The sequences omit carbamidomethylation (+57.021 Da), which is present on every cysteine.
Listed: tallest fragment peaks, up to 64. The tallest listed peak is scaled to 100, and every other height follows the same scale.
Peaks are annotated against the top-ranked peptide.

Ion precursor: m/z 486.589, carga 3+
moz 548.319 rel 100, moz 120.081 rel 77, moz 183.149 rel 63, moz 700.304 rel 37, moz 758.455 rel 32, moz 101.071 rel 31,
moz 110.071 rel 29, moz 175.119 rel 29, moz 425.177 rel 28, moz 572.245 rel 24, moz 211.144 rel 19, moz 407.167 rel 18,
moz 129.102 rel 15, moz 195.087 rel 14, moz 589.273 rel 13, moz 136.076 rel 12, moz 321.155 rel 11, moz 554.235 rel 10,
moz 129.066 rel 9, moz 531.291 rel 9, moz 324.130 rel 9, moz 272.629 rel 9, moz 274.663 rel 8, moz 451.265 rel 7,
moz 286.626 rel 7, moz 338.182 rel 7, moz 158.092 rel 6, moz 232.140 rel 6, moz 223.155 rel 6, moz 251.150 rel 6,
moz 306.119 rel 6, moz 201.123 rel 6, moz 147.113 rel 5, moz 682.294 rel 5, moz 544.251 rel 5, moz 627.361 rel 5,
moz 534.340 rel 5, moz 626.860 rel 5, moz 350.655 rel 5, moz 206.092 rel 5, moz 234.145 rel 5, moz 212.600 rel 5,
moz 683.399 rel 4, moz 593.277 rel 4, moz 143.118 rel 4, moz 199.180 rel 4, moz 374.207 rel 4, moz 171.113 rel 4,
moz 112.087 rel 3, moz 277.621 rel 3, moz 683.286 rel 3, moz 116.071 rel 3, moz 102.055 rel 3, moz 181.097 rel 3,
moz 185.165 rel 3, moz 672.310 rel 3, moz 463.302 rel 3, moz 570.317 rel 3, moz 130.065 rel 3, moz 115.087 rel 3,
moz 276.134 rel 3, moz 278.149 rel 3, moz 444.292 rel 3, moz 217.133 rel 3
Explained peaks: 175.119 -> y1 +R | 338.182 -> y2 +Y | 451.265 -> y3 +L | 548.319 -> y4 +P | 274.663 -> y4++ | 758.455 -> y6 +PI | 195.087 -> b2 +HG | 324.130 -> b3 +E | 425.177 -> b4 +T | 572.245 -> b5 +F | 286.626 -> b5++ | 700.304 -> b6 +Q | 350.655 -> b6++ | 158.092 -> y1-NH3 | 321.155 -> y2-NH3 | 531.291 -> y4-NH3 | 306.119 -> b3-H2O | 407.167 -> b4-H2O | 554.235 -> b5-H2O | 277.621 -> b5-H2O++ | 682.294 -> b6-H2O | 544.251 -> a5 | 672.310 -> a6 | 183.149 -> internal PI-CO | 211.144 -> internal PI | 276.134 -> internal FQ | 374.207 -> internal PLY | 101.071 -> imm Q | 102.055 -> imm E | 110.071 -> imm H | 112.087 -> imm R-NH3 | 120.081 -> imm F | 136.076 -> imm Y
Rank 1: HGETFQPIPLYR
How sure: 0.99
Elemental formula: C68H100N18O18; Cleavages seen: 9 of 11; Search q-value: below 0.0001; Protein match: Zn-ribbon-containing protein (VSAL_I0700, B6EGG9); Residues: 124-135; Order not fixed by the main ion series: H1-G2, P7-I8

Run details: Source organism: Aliivibrio salmonicida LFI1238. Experimental condition: strain: LFI1238; medium: minimal medium with 1% beta-chitin as sole carbon source; time: mid-exponential phase. The protease used was trypsin. Which instrument and fragmentation? Q Exactive and HCD.